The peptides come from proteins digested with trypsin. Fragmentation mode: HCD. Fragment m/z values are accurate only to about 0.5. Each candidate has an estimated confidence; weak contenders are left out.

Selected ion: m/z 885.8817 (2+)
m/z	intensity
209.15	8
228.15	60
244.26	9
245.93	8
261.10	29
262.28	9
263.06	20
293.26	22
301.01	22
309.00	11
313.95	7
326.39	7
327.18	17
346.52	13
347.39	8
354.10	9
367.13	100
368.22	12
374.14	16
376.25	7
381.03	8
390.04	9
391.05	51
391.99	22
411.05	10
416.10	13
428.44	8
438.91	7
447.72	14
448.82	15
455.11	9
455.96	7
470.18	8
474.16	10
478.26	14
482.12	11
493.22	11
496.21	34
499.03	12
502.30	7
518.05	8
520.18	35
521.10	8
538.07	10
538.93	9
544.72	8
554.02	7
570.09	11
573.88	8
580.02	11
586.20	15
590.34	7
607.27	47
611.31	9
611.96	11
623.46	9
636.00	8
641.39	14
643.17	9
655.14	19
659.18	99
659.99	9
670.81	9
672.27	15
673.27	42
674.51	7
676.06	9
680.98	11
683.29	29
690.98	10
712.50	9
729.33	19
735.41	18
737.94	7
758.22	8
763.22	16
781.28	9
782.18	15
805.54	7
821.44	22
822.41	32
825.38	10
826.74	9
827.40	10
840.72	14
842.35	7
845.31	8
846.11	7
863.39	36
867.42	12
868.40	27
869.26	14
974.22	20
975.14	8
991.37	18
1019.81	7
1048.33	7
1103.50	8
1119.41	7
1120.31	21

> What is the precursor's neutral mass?
The calculation (m/z − 1.00728) × 2 returns 1769.749 Da.

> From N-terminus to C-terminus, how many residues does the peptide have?
14 residues in total.

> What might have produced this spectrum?
M(ox)DQFNQQQQSQMNK (almost certain)

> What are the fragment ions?
261.10: y2; 263.06: b2; 374.14: y3-H2O or b3-NH3; 391.05: b3; 496.21: y8++; 502.30: y4-H2O; 520.18: y4; 538.07: b4; 590.34: y5-NH3; 607.27: y5; 690.98: y11++; 735.41: y6; 763.22: b6-NH3; 845.31: y7-H2O; 863.39: y7; 991.37: y8; 1119.41: y9

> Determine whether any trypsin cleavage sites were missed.
No missed sites.

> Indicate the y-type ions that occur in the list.
y2, y4, y5, y6, y7, y8, y9 and y11.

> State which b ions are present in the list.
b2, b3 and b4.

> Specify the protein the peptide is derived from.
Spore coat protein F-like protein YhcQ (yhcQ, P54601), residues 1 to 14.